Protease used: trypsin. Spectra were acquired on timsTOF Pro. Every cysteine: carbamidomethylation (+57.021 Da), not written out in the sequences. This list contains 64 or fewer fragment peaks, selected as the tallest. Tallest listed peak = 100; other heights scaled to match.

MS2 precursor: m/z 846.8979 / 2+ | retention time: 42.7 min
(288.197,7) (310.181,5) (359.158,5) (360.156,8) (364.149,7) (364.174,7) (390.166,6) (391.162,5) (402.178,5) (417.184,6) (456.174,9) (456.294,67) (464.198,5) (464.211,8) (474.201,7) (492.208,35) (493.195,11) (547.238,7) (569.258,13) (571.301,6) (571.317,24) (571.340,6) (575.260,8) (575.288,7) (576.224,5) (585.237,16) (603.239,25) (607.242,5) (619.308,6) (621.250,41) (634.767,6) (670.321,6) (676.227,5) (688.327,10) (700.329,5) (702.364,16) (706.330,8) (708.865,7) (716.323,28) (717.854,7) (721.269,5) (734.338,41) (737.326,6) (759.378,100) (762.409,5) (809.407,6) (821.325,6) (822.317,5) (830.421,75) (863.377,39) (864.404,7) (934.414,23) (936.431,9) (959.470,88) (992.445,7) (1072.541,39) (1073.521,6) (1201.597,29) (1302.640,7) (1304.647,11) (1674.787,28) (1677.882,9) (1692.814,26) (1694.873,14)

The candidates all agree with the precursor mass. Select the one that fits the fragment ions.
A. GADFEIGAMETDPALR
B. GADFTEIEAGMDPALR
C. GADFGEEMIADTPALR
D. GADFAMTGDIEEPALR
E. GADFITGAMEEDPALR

Result: B, GADFTEIEAGMDPALR.

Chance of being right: 0.99
Labelled peaks: DFT internal 364.15, b4 391.16, y4 456.29, b5-18 474.20, b5 492.21, DFTE internal 493.20, y5 571.32, b6-18 603.24, b6 621.25, y6 702.36, b7-18 716.32, b7 734.34, y7 759.38, y8 830.42, b8 863.38, b9 934.41, y9 959.47, y10 1072.54, y11 1201.60, y12 1302.64